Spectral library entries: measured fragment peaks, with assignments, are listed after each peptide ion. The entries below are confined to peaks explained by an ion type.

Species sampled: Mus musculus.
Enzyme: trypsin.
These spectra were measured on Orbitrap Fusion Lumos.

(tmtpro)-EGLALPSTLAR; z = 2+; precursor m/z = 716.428
> 112.087	11 imm. R-NH3
> 158.092	18 y1-NH3
> 175.119	100 y1
> 242.150	9 internal GLA
> 268.129	16 internal PST-H2O
> 286.139	12 internal PST
> 305.214	83 whole tag
> 406.262	31 a1
> 434.257	27 b1
> 442.273	26 y4-H2O
> 491.279	23 b2
> 576.368	18 a3
> 604.363	34 b3
> 627.347	26 y6-NH3
> 644.372	39 y6
> 675.399	73 b4
> 788.483	73 b5
> 828.494	12 y8
> 829.495	12 y8 M+1
> 998.597	22 y10
Match confidence: 99%

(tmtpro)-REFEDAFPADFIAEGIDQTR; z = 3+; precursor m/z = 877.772
> 120.080	37 imm. F
> 158.092	5 y1-NH3
> 169.097	5 internal PA
> 175.119	24 y1
> 244.093	5 internal DQ
> 284.124	21 internal PAD
> 305.214	18 whole tag
> 387.198	4 y3-NH3
> 392.145	7 internal FED
> 404.225	34 y3
> 431.192	9 internal DAFP
> 689.358	21 y6
> 720.400	4 b3-NH3
> 818.399	13 y7
> 889.436	48 y8
> 964.469	6 b5-NH3
> 981.495	100 b5
> 1002.521	12 y9
> 1052.531	28 b6
> 1149.588	25 y10
> 1171.606	51 a7
> 1182.572	4 b7-NH3
> 1199.601	35 b7
> 1264.615	8 y11
> 1335.650	8 y12
> 1432.703	17 y13
> 1482.717	62 b10
> 1629.785	10 b11
Match confidence: 99%

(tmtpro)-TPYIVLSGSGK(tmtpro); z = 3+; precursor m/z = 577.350
> 136.076	11 imm. Y
> 145.061	2 internal SG
> 173.128	2 internal LS-CO
> 185.165	3 internal IV-CO
> 201.123	3 internal LS
> 213.160	3 internal IV
> 233.128	5 internal PY-CO
> 261.123	3 internal PY
> 305.214	10 whole tag
> 406.262	36 b1
> 451.320	28 y1
> 503.314	5 b2
> 508.341	26 y2
> 595.373	18 y3
> 634.384	6 y4-H2O
> 638.383	11 a3
> 652.395	27 y4
> 666.378	98 b3
> 721.416	8 y5-H2O
> 739.427	31 y5
> 751.467	13 a4
> 779.462	100 b4
> 834.500	2 y6-H2O
> 850.534	2 a5
> 852.510	7 y6
> 878.530	35 b5
Match confidence: 99%